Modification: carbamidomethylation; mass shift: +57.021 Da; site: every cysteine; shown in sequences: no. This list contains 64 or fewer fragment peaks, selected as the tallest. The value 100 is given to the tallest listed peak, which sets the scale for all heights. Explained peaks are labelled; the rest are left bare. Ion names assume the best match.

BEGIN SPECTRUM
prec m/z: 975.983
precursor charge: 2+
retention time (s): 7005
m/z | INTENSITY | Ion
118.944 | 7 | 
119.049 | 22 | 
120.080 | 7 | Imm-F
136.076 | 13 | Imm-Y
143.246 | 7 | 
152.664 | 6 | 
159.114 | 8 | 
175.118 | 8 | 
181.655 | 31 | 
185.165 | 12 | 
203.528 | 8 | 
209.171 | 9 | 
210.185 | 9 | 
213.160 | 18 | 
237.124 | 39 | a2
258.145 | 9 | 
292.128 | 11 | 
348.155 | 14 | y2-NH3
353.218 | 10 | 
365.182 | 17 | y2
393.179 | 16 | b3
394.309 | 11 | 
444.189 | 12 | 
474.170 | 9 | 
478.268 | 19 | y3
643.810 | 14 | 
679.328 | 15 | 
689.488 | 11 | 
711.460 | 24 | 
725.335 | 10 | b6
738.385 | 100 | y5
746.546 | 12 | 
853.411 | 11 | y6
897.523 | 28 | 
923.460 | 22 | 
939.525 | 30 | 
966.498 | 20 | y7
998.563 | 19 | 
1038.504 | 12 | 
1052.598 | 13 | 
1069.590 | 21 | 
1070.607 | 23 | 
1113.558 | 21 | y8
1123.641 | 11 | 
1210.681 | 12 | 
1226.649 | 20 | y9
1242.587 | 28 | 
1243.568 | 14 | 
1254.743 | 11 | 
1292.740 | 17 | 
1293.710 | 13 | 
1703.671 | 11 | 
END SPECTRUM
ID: TYQFNALFLDPYLW[+31.9898]K (prob. 90%)
PTMs: dioxidation on W14; Elemental formula: C96H131N19O25; Calculated mass: 1949.9564 Da; Backbone bonds with an ion: 8 of 14; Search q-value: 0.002; Neutral mass: 1949.951 Da; Residues whose order the peaks leave open: T1-Q3, F4-A6, P11-Y12, W14-K15

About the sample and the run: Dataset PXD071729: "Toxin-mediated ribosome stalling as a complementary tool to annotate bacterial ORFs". Origin (species): Mycobacterium tuberculosis H37Rv. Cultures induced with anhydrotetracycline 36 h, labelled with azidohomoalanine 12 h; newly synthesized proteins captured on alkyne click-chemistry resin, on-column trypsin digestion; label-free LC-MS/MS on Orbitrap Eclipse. Proteolysis was carried out with trypsin. Measured on Orbitrap Eclipse.